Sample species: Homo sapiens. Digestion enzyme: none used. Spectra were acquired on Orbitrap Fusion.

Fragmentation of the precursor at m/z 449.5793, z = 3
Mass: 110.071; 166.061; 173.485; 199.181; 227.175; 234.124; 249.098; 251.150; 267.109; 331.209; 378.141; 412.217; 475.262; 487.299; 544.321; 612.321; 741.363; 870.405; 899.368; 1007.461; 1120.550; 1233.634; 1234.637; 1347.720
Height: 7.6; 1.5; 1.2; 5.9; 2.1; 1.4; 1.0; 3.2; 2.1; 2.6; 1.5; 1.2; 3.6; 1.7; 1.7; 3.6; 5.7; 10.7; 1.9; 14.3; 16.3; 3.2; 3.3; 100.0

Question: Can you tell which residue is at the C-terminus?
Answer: Alanine (A)

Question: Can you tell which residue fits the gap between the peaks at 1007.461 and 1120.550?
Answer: Taking the difference yields 113.089, in agreement with leucine or isoleucine (L/I), residue mass 113.084.

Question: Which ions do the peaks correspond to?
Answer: 110.07: immonium H, 199.18: a2, 227.18: b2, 475.26: y5, 612.32: y6, 741.36: y7, 870.41: y8, 1007.46: y9, 1120.55: y10, 1233.63: y11, 1234.64: y11+i

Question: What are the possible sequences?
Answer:
1. LLLHEEHSRAAA: 0.99

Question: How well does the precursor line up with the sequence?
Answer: Theoretical m/z 449.5774; mass error +4.3 ppm.

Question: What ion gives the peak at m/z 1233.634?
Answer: m/z 1233.634 is due to y11, that is, the last 11 residues (LLHEEHSRAAA), charge 1+.

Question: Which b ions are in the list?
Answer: b2.